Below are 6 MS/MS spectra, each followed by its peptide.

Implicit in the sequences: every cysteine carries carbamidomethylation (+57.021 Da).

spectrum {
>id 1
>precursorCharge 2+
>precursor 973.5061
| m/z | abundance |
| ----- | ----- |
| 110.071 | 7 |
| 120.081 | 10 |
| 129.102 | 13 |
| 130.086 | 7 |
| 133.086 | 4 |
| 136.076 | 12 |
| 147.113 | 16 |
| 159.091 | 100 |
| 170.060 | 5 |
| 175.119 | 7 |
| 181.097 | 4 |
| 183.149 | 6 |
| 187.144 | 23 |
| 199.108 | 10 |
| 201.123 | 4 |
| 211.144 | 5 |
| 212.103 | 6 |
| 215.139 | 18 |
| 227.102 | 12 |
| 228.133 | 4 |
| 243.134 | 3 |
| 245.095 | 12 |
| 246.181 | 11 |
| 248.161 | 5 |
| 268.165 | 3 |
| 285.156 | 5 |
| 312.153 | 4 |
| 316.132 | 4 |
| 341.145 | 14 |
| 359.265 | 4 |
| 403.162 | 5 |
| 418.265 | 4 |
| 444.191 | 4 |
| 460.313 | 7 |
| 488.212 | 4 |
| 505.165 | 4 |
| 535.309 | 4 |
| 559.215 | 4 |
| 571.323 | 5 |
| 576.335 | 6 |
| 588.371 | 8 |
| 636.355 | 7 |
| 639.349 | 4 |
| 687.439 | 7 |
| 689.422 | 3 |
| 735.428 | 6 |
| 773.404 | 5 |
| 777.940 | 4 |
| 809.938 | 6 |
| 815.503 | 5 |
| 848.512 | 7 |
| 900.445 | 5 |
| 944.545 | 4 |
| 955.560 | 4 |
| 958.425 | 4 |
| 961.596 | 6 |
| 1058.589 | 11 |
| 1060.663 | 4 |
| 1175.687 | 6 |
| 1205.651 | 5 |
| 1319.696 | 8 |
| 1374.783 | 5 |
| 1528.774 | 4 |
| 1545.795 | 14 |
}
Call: TLWPENFNEQVQTIVK, firm
Mass error: +1.6 ppm
Assignments: 159.091 is imm. W | 187.144 is a2 | 215.139 is b2 | 147.113 is y1 | 341.145 is internal-PEN | 1545.795 is y13 | 129.102 is y1-H2O | 227.102 is internal-PE | 246.181 is y2 | 1058.589 is y9 | 120.081 is imm. F | 199.108 is internal-PE-CO | 588.371 is y5 | 1319.696 is y11 | 460.313 is y4 | 130.086 is y1-NH3 | 687.439 is y6 | 1205.651 is y10 | 773.404 is y13++ | 815.503 is y7 | 1528.774 is y13-NH3 | 944.545 is y8 | 359.265 is y3 | 488.212 is internal-PENF | 228.133 is internal-QV

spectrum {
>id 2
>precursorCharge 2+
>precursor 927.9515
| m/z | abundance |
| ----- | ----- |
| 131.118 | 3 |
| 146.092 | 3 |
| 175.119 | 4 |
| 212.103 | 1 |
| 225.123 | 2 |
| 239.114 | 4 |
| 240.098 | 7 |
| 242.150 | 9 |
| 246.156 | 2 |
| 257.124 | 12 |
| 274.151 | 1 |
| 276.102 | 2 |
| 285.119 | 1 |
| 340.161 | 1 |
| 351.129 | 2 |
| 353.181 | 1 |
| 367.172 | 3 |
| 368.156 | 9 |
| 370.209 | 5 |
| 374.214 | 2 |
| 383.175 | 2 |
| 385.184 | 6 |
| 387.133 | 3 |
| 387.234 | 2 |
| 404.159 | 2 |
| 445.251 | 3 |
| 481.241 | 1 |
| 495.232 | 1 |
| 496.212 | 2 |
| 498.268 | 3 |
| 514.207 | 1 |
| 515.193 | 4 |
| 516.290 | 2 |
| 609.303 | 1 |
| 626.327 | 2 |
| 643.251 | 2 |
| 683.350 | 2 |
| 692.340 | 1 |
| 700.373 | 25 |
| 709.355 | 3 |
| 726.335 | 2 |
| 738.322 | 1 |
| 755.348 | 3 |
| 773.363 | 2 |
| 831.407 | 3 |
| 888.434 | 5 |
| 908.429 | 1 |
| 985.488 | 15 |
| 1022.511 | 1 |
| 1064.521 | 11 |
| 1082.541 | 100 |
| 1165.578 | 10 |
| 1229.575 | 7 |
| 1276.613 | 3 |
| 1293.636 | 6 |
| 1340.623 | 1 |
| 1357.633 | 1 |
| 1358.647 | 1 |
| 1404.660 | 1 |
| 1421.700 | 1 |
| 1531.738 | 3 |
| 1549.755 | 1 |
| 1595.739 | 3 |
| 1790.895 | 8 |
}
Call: IQQQQM[Oxidation]PPGMPSAAQAR, firm
Mass error: +0.4 ppm
Assignments: 1082.541 is y11 | 700.373 is y7 | 985.488 is y10 | 257.124 is internal-QQ | 1064.521 is y11-H2O | 1165.578 is y12-CH4SO | 242.150 is b2 | 1229.575 is y12 | 1293.636 is y13-CH4SO | 385.184 is internal-QQQ | 888.434 is y9 | 370.209 is b3 | 175.119 is y1 | 498.268 is b4 | 831.407 is y8 | 445.251 is y4 | 755.348 is b6-H2O | 1595.739 is y15-H2O | 225.123 is b2-NH3 | 276.102 is internal-QM[Oxidation] | 404.159 is internal-QQM[Oxidation] | 246.156 is y2 | 374.214 is y3 | 383.175 is internal-PPGM | 626.327 is b5 | 773.363 is b6 | 683.350 is y7-NH3 | 516.290 is y5 | 1358.647 is y13 13C | 353.181 is b3-NH3 | 1421.700 is y14-CH4SO | 1357.633 is y13 | 1549.755 is y15-CH4SO | 609.303 is b5-NH3 | 481.241 is b4-NH3

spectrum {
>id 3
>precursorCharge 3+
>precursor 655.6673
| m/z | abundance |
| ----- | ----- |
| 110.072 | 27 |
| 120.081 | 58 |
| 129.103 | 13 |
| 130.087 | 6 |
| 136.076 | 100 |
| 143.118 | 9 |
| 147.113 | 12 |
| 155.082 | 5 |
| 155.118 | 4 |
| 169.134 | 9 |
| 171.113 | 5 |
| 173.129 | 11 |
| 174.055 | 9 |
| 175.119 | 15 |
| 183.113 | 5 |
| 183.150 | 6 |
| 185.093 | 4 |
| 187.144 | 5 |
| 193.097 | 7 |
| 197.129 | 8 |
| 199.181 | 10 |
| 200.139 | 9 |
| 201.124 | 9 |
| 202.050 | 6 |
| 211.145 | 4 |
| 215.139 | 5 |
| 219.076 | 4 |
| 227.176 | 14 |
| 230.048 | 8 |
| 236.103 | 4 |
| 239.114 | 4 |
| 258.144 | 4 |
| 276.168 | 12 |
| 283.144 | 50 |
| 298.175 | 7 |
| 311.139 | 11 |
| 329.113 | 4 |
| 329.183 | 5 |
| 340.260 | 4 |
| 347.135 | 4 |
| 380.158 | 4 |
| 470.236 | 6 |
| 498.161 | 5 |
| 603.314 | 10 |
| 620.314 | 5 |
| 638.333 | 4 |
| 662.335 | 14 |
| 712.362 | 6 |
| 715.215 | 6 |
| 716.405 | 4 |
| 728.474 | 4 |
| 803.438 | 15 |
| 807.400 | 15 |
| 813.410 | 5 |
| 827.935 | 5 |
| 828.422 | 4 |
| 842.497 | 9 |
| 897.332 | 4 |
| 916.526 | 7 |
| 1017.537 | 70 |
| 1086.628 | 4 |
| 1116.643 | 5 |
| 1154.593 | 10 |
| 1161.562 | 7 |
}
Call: YFSLQATHPIGFPTETR, good
Mass error: +0.4 ppm
Assignments: 136.076 is imm. Y | 1017.537 is y9 | 120.081 is imm. F | 283.144 is a2 | 110.072 is imm. H | 807.400 is y7 | 175.119 is y1 | 276.168 is y2 | 311.139 is b2 | 173.129 is internal-SL-CO | 603.314 is y5 | 1154.593 is y10 | 143.118 is internal-IG-CO | 201.124 is internal-SL | 183.150 is internal-PI-CO | 171.113 is internal-IG | 827.935 is y15++ | 183.113 is internal-SL-H2O | 329.183 is internal-SLQ | 380.158 is b3-H2O | 211.145 is internal-PI | 239.114 is internal-TH

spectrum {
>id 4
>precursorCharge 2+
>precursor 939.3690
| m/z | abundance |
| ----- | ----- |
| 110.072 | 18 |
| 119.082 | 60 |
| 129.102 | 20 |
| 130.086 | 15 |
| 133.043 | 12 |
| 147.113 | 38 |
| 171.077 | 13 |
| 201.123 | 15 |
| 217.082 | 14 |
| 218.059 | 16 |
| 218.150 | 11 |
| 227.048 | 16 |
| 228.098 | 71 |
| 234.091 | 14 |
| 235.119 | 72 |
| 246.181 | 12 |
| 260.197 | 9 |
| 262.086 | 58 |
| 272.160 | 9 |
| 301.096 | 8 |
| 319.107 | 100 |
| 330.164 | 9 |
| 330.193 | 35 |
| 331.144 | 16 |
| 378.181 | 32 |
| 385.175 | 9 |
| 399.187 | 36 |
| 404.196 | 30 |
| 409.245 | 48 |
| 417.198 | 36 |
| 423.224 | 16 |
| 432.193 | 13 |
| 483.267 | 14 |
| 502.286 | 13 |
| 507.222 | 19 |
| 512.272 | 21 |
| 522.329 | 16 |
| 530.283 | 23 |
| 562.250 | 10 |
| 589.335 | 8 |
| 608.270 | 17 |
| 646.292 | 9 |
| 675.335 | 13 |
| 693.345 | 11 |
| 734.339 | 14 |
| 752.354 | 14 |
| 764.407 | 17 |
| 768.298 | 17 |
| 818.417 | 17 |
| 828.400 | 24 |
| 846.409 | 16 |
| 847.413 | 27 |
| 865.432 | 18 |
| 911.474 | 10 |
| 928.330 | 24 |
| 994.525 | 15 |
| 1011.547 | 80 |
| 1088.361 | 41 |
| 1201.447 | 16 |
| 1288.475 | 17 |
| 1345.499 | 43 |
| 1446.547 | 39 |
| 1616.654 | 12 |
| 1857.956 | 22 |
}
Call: TCGLTGSLCCCTECAK, firm
Mass error: -0.6 ppm
Assignments: 319.107 is b3 | 262.086 is b2 | 1345.499 is y11 | 1088.361 is y8 | 1446.547 is y12 | 147.113 is y1 | 378.181 is y3 | 404.196 is a4 | 928.330 is y7 | 129.102 is y1-H2O | 507.222 is y4 | 608.270 is y5 | 768.298 is y6 | 1288.475 is y10 | 1201.447 is y9 | 331.144 is internal-CGL | 130.086 is y1-NH3 | 201.123 is y2-NH3 | 234.091 is a2 | 432.193 is b4 | 133.043 is imm. C(cam) | 1616.654 is y14 | 218.150 is y2 | 272.160 is internal-GLT | 301.096 is b3-H2O

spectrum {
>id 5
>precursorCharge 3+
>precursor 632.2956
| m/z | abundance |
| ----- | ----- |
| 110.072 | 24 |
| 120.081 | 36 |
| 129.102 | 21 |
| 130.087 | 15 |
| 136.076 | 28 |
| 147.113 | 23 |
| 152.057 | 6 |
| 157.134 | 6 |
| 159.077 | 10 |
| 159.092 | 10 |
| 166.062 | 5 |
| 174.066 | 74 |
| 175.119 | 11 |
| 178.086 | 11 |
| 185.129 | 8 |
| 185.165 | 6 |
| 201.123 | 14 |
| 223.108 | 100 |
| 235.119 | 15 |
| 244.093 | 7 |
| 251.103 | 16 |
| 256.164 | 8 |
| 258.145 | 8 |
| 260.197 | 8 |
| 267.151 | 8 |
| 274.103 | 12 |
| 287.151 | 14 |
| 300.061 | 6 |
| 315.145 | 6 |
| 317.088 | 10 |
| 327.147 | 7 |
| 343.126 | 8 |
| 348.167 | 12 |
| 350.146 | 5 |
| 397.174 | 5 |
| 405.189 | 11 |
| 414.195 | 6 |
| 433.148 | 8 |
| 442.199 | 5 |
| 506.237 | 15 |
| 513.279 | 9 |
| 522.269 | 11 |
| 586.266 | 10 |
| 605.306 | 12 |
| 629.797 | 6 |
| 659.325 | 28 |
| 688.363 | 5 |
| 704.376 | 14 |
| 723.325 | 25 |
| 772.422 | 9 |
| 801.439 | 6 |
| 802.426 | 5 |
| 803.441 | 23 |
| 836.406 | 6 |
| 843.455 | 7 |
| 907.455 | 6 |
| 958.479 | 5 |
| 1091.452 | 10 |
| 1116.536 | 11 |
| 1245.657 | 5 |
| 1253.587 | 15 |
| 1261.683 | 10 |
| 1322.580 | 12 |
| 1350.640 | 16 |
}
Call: SYFFPHDQANGGENAIK, good
Mass error: +0.2 ppm
Assignments: 223.108 is a2 | 120.081 is imm. F | 136.076 is imm. Y | 110.072 is imm. H | 147.113 is y1 | 129.102 is y1-H2O | 1350.640 is y13 | 251.103 is b2 | 130.087 is y1-NH3 | 1253.587 is y12 | 1116.536 is y11 | 260.197 is y2 | 244.093 is internal-GGE | 688.363 is y7 | 350.146 is internal-PHD

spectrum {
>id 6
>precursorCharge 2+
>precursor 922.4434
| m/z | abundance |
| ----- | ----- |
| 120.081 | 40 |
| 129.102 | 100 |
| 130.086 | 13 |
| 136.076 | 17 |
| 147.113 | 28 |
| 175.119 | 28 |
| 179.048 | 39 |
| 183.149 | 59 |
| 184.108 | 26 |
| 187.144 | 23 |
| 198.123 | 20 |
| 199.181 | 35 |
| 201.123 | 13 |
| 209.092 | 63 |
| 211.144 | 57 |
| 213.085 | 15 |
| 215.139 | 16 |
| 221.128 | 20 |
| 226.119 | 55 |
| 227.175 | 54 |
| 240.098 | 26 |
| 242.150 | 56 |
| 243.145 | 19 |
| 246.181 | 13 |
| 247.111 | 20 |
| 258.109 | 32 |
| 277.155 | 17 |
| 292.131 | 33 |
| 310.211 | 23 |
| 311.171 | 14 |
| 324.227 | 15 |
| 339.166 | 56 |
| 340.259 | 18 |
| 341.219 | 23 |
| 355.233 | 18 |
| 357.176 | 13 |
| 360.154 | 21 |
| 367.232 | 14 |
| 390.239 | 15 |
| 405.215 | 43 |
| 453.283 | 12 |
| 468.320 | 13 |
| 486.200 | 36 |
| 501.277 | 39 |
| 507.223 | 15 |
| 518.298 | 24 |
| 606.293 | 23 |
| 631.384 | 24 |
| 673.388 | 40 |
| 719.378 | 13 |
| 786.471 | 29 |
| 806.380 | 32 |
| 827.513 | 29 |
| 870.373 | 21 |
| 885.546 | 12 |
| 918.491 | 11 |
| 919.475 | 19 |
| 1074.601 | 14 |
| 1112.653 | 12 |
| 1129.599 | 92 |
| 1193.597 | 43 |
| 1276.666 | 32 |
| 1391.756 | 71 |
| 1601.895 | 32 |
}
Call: EQVM[Oxidation]FPLIFTGM[Oxidation]QDR, good
Mass error: +4.2 ppm
Assignments: 1129.599 is y10-CH4SO | 339.166 is b3-H2O | 1193.597 is y10 | 120.081 is imm. F | 486.200 is b4-H2O | 1276.666 is y11-CH4SO | 258.109 is b2 | 806.380 is y7-CH4SO | 175.119 is y1 | 240.098 is b2-H2O | 870.373 is y7 | 357.176 is b3

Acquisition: The study's record names Spodoptera frugiperda and Trichoplusia ni. Digestion protease: trypsin. Processing: isotope clusters collapsed and converted to charge 1; other peaks left as measured.